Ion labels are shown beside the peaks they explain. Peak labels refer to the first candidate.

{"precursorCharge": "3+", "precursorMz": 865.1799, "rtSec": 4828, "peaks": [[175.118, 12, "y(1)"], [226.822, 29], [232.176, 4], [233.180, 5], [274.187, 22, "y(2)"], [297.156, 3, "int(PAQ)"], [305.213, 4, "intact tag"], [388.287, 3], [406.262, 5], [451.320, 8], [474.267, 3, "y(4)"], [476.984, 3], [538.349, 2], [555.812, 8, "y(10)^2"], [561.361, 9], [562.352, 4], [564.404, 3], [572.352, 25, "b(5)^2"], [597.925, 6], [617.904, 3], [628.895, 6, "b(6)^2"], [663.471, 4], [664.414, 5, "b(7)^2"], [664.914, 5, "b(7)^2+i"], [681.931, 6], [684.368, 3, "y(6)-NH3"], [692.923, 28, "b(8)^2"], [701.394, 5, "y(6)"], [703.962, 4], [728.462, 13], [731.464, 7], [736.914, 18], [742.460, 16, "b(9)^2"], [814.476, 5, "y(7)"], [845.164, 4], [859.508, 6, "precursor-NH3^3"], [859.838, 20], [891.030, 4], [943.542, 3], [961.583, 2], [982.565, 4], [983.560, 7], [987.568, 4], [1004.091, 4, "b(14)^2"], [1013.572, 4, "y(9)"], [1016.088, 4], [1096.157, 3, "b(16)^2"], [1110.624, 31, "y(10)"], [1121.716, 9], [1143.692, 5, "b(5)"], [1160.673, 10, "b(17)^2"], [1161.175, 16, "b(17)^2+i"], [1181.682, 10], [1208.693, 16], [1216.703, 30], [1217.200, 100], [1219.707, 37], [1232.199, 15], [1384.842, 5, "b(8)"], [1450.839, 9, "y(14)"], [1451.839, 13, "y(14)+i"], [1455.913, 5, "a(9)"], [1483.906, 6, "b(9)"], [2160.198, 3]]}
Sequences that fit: {"[TMTpro]-K[TMTpro]VVADIAGVPAQINIAEVR with a sodium ion in place of a proton (+21.982 Da) (unlocalised)": "probable, 90%"}
Neutral mass: 2592.518 Da

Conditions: Peptides were generated by digestion with trypsin. Instrument: Orbitrap Fusion Lumos.